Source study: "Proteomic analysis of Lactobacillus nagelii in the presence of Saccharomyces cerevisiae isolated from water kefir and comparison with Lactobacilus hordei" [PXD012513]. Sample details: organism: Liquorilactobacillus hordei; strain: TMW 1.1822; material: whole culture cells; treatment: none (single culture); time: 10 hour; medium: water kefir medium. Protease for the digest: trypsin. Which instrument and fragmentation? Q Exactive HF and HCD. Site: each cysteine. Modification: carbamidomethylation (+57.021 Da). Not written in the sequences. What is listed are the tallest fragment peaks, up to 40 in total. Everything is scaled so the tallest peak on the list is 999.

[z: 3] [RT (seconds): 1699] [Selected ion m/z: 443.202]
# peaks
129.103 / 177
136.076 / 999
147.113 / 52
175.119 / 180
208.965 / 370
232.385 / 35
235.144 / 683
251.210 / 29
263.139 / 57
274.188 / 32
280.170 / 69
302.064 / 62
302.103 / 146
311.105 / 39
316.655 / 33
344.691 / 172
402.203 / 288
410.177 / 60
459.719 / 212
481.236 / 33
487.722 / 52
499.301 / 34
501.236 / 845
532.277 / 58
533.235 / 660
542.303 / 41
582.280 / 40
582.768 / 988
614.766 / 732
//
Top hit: VYM(ox)DDEERVR [99%]
Modifications: oxidation on M3 | Theoretical neutral mass: 1326.5874 Da | Matched intensity: 84% | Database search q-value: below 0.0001 | Neutral mass: 1326.584 Da | Residues the ladder does not order: E7-R8
Fragment matches: 136.076 is Imm-Y; 582.768 is y9-CH4SO 2+; 501.236 is y8-CH4SO 2+; 614.766 is y9 2+; 235.144 is a2; 533.235 is y8 2+; 402.203 is y6 2+; 459.719 is y7 2+; 175.119 is y1; 344.691 is y5 2+; 280.170 is y4 2+; 410.177 is b3; 263.139 is b2; 542.303 is y4-NH3; 311.105 is internal YM(ox); 274.188 is y2